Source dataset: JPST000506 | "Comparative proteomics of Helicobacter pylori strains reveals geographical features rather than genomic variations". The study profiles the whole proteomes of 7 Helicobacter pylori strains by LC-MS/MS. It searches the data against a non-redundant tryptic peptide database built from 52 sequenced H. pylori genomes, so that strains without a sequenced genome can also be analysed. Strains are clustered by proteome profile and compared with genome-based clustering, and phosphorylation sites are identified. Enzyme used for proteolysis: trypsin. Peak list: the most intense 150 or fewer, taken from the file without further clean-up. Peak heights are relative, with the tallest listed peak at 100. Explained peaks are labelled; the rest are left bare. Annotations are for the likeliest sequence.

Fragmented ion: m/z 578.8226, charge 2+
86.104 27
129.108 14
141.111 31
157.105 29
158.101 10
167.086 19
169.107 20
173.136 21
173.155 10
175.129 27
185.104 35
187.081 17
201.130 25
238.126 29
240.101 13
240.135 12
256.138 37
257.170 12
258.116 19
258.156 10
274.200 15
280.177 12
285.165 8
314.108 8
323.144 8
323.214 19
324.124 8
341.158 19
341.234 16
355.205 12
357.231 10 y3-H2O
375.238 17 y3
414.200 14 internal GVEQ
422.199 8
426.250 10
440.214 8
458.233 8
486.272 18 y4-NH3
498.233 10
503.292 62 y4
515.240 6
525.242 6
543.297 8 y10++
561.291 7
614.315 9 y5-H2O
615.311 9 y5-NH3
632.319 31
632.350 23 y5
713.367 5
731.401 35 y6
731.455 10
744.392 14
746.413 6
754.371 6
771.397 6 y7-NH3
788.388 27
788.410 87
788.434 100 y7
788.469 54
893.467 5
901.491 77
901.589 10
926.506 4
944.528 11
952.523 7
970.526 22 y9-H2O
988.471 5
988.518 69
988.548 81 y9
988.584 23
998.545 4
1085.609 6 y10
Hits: {"APSIGVEQTVR": 0.99}
Mods: none; Formula: C49H85N15O17; Calculated mass: 1155.6248 Da; Precursor error: +5.1 ppm; Explained intensity: 28%; Cleavages seen: 7 of 10; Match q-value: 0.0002; From protein: Sensor histidine kinase CheAY (cheAY, O25153); Location: 255-265; Species: Helicobacter pylori; Precursor neutral mass: 1155.631 Da